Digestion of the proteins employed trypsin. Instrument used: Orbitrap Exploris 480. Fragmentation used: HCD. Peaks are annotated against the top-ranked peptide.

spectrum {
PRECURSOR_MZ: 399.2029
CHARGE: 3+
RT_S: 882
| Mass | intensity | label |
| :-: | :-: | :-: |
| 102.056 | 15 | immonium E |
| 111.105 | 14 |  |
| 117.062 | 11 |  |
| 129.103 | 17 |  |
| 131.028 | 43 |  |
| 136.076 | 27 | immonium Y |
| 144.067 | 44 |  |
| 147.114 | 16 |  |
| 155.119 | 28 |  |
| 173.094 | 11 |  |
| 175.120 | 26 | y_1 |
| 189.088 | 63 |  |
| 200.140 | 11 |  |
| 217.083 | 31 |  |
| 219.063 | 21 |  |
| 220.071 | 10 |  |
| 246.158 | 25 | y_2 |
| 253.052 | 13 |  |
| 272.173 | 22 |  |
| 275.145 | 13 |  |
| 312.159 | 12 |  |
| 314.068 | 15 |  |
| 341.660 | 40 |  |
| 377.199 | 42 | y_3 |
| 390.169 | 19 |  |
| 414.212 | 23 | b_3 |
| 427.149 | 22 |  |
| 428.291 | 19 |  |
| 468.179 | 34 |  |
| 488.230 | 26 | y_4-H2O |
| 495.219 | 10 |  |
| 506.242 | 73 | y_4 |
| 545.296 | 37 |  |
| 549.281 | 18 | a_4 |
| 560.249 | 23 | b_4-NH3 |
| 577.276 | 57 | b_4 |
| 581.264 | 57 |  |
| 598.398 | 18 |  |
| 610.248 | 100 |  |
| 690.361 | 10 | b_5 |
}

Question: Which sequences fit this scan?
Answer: QREYLEMAR (firm)